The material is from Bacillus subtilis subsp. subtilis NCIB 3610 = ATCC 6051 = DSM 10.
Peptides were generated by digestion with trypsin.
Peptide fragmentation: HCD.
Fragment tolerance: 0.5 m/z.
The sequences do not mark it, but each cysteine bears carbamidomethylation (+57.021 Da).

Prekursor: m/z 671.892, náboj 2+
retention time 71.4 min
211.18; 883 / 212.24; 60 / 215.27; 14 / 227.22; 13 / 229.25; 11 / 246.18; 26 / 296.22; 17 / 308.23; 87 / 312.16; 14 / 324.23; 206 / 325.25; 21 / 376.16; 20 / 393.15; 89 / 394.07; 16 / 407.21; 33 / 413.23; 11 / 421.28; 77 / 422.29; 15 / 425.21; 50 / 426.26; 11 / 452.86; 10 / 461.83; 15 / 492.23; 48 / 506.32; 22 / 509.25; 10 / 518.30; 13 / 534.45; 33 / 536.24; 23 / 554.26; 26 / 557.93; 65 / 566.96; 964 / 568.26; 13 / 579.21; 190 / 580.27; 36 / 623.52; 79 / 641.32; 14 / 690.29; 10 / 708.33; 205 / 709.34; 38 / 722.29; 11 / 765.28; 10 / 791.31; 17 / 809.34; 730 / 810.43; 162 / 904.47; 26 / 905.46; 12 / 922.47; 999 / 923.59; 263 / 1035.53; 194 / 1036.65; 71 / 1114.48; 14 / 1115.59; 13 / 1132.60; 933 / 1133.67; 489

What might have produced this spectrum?
PLPIITESVFAR
Assignment confidence: confident, 99%

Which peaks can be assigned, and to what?
211.18 [b_2], 246.18 [y_2], 308.23 [b_3], 393.15 [y_3], 394.07 [y_3 13C], 421.28 [b_4], 422.29 [b_4 13C], 492.23 [y_4], 506.32 [a_5], 534.45 [b_5], 557.93 [y_10-18(2+)], 566.96 [y_10(2+)], 579.21 [y_5], 580.27 [y_5 13C], 623.52 [y_11(2+)], 708.33 [y_6], 709.34 [y_6 13C], 809.34 [y_7], 810.43 [y_7 13C], 904.47 [y_8-18], 922.47 [y_8], 923.59 [y_8 13C], 1035.53 [y_9], 1036.65 [y_9 13C], 1132.60 [y_10], 1133.67 [y_10 13C]

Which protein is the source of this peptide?
6-phosphogluconate dehydrogenase, NADP(+)-dependent, decarboxylating (gndA, P80859), residues 276 to 287.

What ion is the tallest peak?
At m/z 922.47 the ion is y_8, which denotes the last 8 residues (ITESVFAR), charge 1+.